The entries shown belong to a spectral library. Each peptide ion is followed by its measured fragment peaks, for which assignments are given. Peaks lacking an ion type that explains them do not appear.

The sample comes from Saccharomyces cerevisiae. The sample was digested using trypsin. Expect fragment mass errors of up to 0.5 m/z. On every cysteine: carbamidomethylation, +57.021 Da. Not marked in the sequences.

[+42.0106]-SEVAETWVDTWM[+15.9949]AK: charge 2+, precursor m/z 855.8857
241.12 | 171 "b2-H2O+"
259.14 | 170 "b2+"
330.21 | 242 "a3+"
340.20 | 90 "b3-H2O+"
358.20 | 888 "b3+"
359.20 | 66 "b3+ 13C"
365.23 | 196 "y3+"
429.24 | 999 "b4+"
430.24 | 145 "b4+ 13C"
551.30 | 156 "y4+"
558.28 | 495 "b5+"
641.31 | 305 "b6-H2O+"
652.35 | 111 "y5+"
659.33 | 309 "b6+"
660.33 | 150 "b6+ 13C"
767.38 | 718 "y6+"
768.38 | 177 "y6+ 13C"
782.40 | 77 "y13-H2O++"
827.39 | 189 "b7-H2O+"
828.39 | 110 "b7-H2O+ 13C"
866.44 | 412 "y7+"
867.45 | 233 "y7+ 13C"
1052.52 | 62 "y8+"
1153.58 | 126 "y9+"
Chance of being right: 0.99